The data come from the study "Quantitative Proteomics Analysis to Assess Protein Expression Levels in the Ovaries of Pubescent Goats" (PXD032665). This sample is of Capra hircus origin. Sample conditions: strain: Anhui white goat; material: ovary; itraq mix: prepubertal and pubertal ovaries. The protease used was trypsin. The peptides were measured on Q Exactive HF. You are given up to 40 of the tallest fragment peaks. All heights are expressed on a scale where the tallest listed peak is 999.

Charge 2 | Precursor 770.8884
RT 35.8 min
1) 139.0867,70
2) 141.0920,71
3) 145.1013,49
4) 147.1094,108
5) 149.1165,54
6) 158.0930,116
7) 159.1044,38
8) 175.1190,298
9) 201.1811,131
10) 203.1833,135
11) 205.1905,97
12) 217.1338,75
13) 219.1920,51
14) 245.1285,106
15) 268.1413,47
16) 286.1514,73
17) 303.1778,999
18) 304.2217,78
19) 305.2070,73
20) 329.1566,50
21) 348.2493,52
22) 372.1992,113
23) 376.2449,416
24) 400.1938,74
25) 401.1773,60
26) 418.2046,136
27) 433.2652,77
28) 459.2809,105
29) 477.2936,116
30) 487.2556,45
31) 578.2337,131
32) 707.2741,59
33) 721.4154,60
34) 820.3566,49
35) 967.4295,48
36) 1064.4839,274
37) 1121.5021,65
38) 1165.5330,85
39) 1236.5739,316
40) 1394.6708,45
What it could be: {"(itraq8)-ATPFIEC(cam)N(deam)GAR": "99%"}
Modifications: an iTRAQ 8-plex tag on the N-terminus, carbamidomethylation on C7 and deamidation on N8; Calculated monoisotopic mass: 1539.7658 Da; Share of listed intensity explained: 67%; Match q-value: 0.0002; Observed mass: 1539.762 Da; Order taken from the database: G9-A10
Matched peaks:
m/z 175.1190: y1+
m/z 303.1778: y3+
m/z 418.2046: y4+
m/z 578.2337: y5+
m/z 707.2741: y6+
m/z 820.3566: y7+
m/z 967.4295: y8+
m/z 1064.4839: y9+
m/z 1165.5330: y10+
m/z 376.2449: b1+
m/z 477.2936: b2+
m/z 721.4154: b4+
m/z 158.0930: y1-NH3+
m/z 286.1514: y3-NH3+
m/z 400.1938: y4-H2O+
m/z 401.1773: y4-NH3+
m/z 459.2809: b2-H2O+
m/z 348.2493: a1+
m/z 217.1338: int. PF-CO
m/z 245.1285: int. PF
m/z 487.2556: int. PFIE